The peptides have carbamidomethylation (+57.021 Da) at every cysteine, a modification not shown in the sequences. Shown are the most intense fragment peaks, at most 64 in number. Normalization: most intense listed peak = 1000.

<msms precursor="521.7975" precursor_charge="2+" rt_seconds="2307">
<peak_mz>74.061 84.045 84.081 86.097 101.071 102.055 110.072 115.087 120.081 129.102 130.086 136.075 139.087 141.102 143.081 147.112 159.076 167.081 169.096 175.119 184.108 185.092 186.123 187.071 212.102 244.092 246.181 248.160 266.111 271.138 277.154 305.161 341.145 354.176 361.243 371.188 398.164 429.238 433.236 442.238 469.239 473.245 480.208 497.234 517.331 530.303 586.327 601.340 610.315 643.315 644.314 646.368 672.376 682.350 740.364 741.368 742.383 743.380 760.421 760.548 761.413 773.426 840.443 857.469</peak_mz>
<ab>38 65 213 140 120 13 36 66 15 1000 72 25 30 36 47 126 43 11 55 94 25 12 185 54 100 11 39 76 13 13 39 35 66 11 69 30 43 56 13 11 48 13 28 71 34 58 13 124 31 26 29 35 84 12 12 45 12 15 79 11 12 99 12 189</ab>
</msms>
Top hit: GKPNEGVLTK, secure
Modifications: none | Elemental formula: C45H79N13O15 | Bond coverage: 6 of 9 | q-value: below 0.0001 | Precursor neutral mass: 1041.580 Da
Assignments:
ion	m/z
y1-H2O+	129.102
imm K-NH3	84.081
y8+	857.469
b2+	186.123
imm L/I	86.097
y1+	147.112
y7+	760.421
y2+	248.160
y1-NH3+	130.086
int. PNEGV	497.234
y3+	361.243
int. PNE	341.145
imm E-H2O	84.045
y8++	429.238
b2-NH3+	169.096
int. KPNE	469.239
int. PNEG	398.164
imm T	74.061
y5+	517.331
int. PNEGVL	610.315
imm E	102.055
y8-NH3+	840.443
b7+	682.350

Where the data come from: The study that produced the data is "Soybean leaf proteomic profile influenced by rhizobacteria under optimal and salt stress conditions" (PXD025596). Organism of origin: Glycine max. Digestion enzyme: trypsin. The experiment used Q Exactive HF as its mass spectrometer.